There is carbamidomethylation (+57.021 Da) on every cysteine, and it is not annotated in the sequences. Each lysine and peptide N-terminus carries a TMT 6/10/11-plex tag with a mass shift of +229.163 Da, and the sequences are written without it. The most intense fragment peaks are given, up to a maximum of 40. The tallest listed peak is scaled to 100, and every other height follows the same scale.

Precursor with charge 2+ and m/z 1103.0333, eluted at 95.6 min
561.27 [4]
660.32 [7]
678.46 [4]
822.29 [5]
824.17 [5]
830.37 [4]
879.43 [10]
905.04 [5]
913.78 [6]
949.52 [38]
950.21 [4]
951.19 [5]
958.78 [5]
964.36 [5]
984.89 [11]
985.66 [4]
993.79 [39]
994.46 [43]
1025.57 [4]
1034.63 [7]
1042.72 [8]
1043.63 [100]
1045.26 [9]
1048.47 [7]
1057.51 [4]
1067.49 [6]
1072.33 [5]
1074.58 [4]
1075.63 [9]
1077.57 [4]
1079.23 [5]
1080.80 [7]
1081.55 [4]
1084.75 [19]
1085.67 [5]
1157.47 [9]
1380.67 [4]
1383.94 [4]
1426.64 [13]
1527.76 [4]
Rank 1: LGLGIDEDDPTADDTSAAVT, 0.60; alternatively other, 0.40
Precursor neutral mass: 2204.052 Da
Fragment matches: [(951.19, "y10"), (1042.72, "b8"), (1048.47, "y11"), (1157.47, "b9"), (1426.64, "b12")]

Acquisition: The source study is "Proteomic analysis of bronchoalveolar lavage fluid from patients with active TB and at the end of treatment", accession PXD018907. Origin (species): Homo sapiens. Protein digestion was performed with trypsin. Which instrument and fragmentation? Orbitrap Fusion Lumos and CID. Fragment m/z values are accurate only to about 0.5.